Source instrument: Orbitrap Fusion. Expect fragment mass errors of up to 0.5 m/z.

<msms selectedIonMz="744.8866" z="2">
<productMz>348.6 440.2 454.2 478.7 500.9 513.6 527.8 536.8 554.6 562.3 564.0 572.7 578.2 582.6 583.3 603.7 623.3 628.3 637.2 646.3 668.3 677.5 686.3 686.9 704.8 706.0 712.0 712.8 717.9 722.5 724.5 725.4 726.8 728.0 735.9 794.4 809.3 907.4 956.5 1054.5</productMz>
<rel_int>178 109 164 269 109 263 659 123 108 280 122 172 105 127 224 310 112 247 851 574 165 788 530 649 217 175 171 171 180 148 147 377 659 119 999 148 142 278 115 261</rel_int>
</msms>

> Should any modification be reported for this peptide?
Yep: a TMT 6/10/11-plex tag on the N-terminus and phosphorylation on S3.

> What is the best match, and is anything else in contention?
1) [+229.1629]-RQS[+79.9663]ILFSTEV (confident)

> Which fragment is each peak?
b6-H3PO4++ (478.7), b6++ (527.8), b8-H3PO4++ (572.7), b3-H3PO4 (583.3), b9-H3PO4++ (637.2), b9++ (686.3), precursor-H2O++ (735.9), b4 (794.4), b5 (907.4), b6-H3PO4 (956.5), b6 (1054.5)

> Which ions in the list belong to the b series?
b4, b5, b6 and b9.

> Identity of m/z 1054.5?
m/z 1054.5 is due to b6, that is, the first 6 residues (RQSILF), charge 1+.

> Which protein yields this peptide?
Breakpoint cluster region protein (BCR, P11274), residues 1262 to 1271.